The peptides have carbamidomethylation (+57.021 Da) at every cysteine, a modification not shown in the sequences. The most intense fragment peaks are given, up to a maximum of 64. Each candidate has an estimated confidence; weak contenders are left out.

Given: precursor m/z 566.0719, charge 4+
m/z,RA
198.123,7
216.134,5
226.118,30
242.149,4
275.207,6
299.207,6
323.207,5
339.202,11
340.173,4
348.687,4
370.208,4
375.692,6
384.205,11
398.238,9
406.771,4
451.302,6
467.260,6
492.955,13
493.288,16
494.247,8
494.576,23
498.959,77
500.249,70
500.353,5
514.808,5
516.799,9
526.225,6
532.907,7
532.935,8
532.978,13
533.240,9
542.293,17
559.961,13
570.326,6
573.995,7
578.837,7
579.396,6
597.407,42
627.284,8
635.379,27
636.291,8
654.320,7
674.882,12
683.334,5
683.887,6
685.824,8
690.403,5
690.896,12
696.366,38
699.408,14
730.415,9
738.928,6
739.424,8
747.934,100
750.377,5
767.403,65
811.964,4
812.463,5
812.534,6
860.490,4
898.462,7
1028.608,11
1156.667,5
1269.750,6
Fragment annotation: 198.123 int PQ-CO, 216.134 int SK, 226.118 int PQ, 242.149 int QL, 275.207 y(2), 299.207 b(3), 323.207 int KPP, 339.202 int PQL, 340.173 b(7)-NH3²⁺, 348.687 b(7)²⁺, 370.208 int QLQ, 375.692 b(8)-NH3²⁺, 384.205 b(8)²⁺, 406.771 y(7)²⁺, 451.302 int KPPK, 467.260 int PQLQ, 498.959 y(13)³⁺, 500.353 y(4), 514.808 y(9)²⁺, 542.293 b(5), 570.326 y(10)-NH3²⁺, 573.995 y(16)³⁺, 578.837 y(10)²⁺, 597.407 y(5), 635.379 y(11)²⁺, 683.334 int PQLQSE, 690.403 y(12)-H2O²⁺, 690.896 y(12)-NH3²⁺, 696.366 b(7), 699.408 y(12)²⁺, 738.928 y(13)-H2O²⁺, 739.424 y(13)-NH3²⁺, 747.934 y(13)²⁺, 750.377 b(8)-NH3, 767.403 b(8), 811.964 y(15)²⁺, 812.463 y(15)²⁺ isotope, 812.534 y(7), 860.490 y(16)²⁺, 1028.608 y(9), 1156.667 y(10), 1269.750 y(11)
Top hit: LKGQDPGAPQLQSESKPPKKK
Posterior probability: 99%
Next best: none in contention
Molecular formula: C99H169N29O31
Monoisotopic mass: 2260.2539 Da
Share of listed intensity explained: 69%
Taxon: Homo sapiens
Neutral mass: 2260.258 Da

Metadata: Source species: Homo sapiens. Recorded for this sample: strain: HEK293T; material: cells. Proteolysis was carried out with trypsin. Fragmentation method: HCD.